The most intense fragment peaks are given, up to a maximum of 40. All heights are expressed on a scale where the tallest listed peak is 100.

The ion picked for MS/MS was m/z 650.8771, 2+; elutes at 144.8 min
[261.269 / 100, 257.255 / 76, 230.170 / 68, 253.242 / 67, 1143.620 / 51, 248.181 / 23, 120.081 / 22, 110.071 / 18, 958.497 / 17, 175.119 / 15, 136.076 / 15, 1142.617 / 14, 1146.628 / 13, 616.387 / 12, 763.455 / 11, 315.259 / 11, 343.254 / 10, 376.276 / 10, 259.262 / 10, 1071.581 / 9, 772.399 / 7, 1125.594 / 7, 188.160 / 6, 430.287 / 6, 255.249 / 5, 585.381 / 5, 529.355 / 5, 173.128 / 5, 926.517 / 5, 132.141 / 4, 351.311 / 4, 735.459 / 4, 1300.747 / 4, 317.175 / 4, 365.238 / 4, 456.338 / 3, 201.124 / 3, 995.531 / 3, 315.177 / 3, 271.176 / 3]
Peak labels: y1 175.119 | y6 772.399 | y8 958.497 | b1 343.254 | b2 430.287 | b3 529.355 | b4 616.387 | b5 763.455 | b6 926.517 | y2-NH3 271.176 | b7-H2O 995.531 | a1 315.259 | a5 735.459 | parent 1300.747 | imm(F) 120.081 | imm(Y) 136.076 | cleaved tag 230.170
Top hit: (+229.16)-ISVSFYSIR
How sure: high, 99%
Modified residues: a TMT 6/10/11-plex tag on the N-terminus | Calculated mass: 1299.7390 Da | Mass error: +0.5 ppm | Intensity explained: 33% | Neutral mass: 1299.740 Da | Order taken from the database: S7-I8

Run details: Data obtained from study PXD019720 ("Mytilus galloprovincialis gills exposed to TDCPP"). Sample origin: Mytilus galloprovincialis. Sample conditions: run type: fraction series; material: gills; mixed conditions: control, solvent control (acetone) and TDCPP 10 µg/L at 7 and 28 days; extract: high pH reversed-phase peptide fraction; fraction: fraction 8. Peptides were generated by digestion with trypsin. Instrument | LTQ Orbitrap Elite.